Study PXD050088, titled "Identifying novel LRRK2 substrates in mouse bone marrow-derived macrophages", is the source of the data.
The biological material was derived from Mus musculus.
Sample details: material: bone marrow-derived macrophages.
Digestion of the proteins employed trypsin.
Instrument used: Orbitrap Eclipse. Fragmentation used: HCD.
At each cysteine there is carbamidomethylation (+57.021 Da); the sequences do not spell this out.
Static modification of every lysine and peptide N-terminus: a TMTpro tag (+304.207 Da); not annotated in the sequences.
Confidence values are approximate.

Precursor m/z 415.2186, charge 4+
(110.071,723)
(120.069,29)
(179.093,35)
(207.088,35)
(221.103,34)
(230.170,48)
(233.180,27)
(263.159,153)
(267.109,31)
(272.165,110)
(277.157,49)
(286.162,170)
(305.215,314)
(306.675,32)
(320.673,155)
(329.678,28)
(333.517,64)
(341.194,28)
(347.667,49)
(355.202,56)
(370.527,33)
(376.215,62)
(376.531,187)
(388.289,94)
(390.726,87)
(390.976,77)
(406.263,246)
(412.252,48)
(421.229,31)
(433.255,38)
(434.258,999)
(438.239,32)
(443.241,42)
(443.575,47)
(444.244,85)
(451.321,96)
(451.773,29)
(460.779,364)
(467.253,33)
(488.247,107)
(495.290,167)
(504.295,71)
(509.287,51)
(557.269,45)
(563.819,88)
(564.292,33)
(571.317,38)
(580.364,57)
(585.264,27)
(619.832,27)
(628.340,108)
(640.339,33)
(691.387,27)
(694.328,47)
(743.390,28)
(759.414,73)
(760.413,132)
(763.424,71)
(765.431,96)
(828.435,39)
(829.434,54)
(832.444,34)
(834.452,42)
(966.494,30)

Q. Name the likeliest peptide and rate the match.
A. EHS[Phospho]PSREK
Estimated confidence: secure

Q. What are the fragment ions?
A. 110.071: imm H; 277.157: b2-H2O^2; 286.162: b2^2; 305.215: intact tag; 320.673: b3-H3PO4^2; 341.194: int. PSR; 390.726: precursor-H3PO4^4; 390.976: precursor-H3PO4^4 13C; 406.263: a1; 412.252: y4^2; 434.258: b1; 451.321: y1; 451.773: y5-H2O^2; 460.779: y5^2; 495.290: y6-H3PO4^2; 563.819: y7-H3PO4^2; 571.317: b2; 580.364: y2; 640.339: b3-H3PO4; 829.434: precursor^2

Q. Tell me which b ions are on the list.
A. b1 and b2.

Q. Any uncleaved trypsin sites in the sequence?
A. After R6; 1 in total.